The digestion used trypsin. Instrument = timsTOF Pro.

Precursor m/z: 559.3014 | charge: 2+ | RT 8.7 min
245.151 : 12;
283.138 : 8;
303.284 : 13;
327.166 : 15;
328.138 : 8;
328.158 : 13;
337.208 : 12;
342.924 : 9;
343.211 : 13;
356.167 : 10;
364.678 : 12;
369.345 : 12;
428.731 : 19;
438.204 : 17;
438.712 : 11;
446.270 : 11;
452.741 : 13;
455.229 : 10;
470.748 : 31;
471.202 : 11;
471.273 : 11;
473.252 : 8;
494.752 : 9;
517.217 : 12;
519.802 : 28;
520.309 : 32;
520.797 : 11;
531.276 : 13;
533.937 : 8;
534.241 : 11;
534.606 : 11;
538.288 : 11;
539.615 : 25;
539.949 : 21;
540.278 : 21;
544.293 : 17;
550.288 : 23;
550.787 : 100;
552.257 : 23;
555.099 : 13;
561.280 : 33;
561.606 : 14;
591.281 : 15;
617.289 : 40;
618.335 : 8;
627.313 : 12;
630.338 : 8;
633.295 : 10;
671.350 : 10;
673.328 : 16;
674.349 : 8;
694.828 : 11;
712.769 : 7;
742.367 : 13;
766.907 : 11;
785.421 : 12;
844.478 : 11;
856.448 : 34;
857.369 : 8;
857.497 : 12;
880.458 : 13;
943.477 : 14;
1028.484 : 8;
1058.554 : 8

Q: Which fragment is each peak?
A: 446.270 y4+, 343.211 b3+, 785.421 b7+, 856.448 b8+, 428.731 b8++, 943.477 b9+, 455.229 b4-NH3+, 328.158 b6-NH3++, 550.288 p-H2O++, 550.787 p-NH3++

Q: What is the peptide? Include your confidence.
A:
1) RVSEAELASR 0.98

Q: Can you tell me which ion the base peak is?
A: m/z 550.787 is labelled p-NH3++, which refers to the whole peptide after loss of ammonia.

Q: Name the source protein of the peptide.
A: Fibulin-2 (JEQ12_008603, A0A836CUC9), residues 554 to 563; it is shared, with other genes numbering 1.

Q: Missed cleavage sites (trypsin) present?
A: The enzyme failed to cut after R1, giving a count of 1.